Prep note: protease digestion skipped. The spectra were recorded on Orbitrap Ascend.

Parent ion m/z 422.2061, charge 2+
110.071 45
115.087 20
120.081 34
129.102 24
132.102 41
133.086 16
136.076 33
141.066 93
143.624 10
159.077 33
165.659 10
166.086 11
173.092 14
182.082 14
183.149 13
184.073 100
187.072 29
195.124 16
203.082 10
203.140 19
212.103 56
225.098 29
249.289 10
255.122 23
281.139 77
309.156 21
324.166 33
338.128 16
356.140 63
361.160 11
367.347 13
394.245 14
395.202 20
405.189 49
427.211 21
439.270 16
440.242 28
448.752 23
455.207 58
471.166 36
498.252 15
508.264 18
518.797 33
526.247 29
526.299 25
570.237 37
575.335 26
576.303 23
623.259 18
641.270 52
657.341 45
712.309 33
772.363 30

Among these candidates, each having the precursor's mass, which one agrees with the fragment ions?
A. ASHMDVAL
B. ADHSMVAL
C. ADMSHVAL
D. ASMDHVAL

C, which is ADMSHVAL.

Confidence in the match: almost certain
Peak identities: H immonium (110.07); y1 (132.10); a2 (159.08); b2 (187.07); y2 (203.14); int SHV (324.17); int MSH-H2O (338.13); int MSH (356.14); int SHVA (395.20); y4 (439.27); int MSHV (455.21); int DMSH (471.17); y5 (526.30); b6-H2O (623.26); b6 (641.27); y6 (657.34); b7 (712.31); y7 (772.36)